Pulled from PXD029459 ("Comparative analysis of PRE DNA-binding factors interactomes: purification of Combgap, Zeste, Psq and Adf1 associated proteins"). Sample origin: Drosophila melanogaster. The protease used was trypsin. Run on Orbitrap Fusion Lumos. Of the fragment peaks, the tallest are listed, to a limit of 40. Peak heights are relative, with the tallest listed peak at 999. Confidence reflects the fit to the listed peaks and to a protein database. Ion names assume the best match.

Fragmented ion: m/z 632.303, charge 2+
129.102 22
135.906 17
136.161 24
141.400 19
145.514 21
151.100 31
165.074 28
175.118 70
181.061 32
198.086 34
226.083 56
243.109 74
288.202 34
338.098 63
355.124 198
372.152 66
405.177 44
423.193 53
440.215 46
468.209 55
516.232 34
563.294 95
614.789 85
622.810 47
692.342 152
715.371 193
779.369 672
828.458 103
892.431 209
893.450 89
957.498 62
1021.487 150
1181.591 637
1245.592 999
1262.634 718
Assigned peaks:
ion	m/z
y1+	175.118
y2+	288.202
y4+	563.294
y5+	692.342
y6+	779.369
y8+	1021.487
b2+	243.109
b3+	372.152
y6-CH4SO+	715.371
y7-CH4SO+	828.458
y8-CH4SO+	957.498
b2-NH3+	226.083
b3-NH3+	355.124
b4-NH3+	468.209
Best match: QNELSEM[Oxidation]QIR, 99%
Mods: oxidation on M7 | Calculated monoisotopic mass: 1262.5925 Da | Matched intensity: 38% | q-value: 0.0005 | Source protein: Dynactin subunit 1 (DCTN1-p150, P13496) | Protein positions: 1004-1013 | Protein's organism: Drosophila melanogaster | Residues the ladder does not order: Q1-N2, M7-Q8